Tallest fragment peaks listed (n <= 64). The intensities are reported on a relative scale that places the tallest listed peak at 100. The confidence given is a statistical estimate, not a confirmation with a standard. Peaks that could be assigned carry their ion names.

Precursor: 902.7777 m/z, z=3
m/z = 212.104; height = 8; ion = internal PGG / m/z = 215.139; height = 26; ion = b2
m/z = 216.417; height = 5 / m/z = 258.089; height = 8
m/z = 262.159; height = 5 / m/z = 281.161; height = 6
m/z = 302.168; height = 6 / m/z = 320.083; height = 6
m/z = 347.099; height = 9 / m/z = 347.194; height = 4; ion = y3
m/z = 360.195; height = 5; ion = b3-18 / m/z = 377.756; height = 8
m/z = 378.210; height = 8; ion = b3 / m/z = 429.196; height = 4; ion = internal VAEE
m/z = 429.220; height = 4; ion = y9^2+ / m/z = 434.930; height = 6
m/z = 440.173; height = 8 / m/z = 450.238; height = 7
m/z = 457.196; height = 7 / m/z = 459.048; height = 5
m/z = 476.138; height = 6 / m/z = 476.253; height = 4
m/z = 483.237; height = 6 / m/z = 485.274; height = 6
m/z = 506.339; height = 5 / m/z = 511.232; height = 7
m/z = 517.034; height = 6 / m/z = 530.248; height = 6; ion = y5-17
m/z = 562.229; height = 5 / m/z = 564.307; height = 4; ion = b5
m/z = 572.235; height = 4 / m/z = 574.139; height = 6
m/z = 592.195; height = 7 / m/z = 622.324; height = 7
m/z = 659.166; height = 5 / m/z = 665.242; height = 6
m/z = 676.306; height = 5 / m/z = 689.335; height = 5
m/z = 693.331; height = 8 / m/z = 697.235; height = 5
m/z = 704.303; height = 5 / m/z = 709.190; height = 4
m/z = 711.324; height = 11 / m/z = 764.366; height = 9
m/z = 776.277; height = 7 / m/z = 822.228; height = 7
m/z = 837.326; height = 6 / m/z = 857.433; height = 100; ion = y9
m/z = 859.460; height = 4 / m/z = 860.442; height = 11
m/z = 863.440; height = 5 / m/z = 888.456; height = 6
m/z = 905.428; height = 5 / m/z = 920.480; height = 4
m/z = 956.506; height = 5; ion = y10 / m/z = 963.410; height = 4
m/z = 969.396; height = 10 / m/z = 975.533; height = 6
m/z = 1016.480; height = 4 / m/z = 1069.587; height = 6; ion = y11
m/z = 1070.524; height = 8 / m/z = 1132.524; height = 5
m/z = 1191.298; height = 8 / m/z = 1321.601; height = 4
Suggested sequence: TIYVSGQIGM(+15.99)DPSSGQLVPGGVAEEAK
P(correct): 0.90
Modifications: oxidation on M10; Calculated monoisotopic mass: 2705.3218 Da; Matched intensity: 36%; Cleavages seen: 7 of 26; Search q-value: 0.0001; Neutral mass: 2705.311 Da; Order not shown by the fragments: T1-I2, V4-S5, G6-Q16, P19-E24, E25-K27

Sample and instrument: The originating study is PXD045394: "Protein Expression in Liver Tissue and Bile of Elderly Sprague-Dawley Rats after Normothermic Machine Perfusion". Source species: Rattus norvegicus. Recorded for this sample: strain: Sprague-Dawley; material: liver tissue. Digestion enzyme: trypsin. Instrument = impact II.